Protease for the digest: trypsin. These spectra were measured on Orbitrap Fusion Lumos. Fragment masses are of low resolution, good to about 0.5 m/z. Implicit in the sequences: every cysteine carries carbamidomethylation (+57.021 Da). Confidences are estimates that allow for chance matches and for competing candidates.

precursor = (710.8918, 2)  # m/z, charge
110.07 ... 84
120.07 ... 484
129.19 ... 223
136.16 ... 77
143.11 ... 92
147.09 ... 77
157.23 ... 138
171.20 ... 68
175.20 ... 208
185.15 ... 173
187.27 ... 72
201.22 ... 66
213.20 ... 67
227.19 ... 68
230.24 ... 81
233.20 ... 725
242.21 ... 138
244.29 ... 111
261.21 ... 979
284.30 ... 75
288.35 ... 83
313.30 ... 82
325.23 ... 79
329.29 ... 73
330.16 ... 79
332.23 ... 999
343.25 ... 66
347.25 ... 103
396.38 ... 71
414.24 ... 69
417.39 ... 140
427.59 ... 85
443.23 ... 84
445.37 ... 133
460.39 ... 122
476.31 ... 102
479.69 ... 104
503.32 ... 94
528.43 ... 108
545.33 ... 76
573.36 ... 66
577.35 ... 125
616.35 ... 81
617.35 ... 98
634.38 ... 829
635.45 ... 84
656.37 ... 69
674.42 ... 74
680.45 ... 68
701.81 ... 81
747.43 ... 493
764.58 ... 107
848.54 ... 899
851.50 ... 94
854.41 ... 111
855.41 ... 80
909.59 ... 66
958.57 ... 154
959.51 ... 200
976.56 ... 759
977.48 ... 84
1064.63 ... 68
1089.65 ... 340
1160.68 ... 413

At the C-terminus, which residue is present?
Arginine, written R.

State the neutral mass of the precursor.
By the relation M = (m/z − 1.00728) × 2, M is 1419.769 Da.

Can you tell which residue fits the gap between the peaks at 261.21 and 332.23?
The step is 71.02; alanine (A) has residue mass 71.04 and matches it.

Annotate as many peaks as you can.
175.20 (y1 +R); 347.25 (y3 +TA); 476.31 (y4 +E); 577.35 (y5 +T); 634.38 (y6 +G); 747.43 (y7 +L); 848.54 (y8 +T); 976.56 (y9 +Q); 1089.65 (y10 +L); 1160.68 (y11 +A); 261.21 (b2 +FL); 332.23 (b3 +A); 445.37 (b4 +L); 573.36 (b5 +Q); 674.42 (b6 +T); 157.23 (y1-H2O); 329.29 (y3-H2O); 330.16 (y3-NH3); 616.35 (y6-H2O); 617.35 (y6-NH3); 958.57 (y9-H2O); 959.51 (y9-NH3); 656.37 (b6-H2O); 233.20 (a2); 417.39 (a4); 701.81 (prec-H2O++); 635.45 (y6 iso1); 977.48 (y9 iso1)

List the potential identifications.
FLALQTLGTETAR
ID confidence: 99%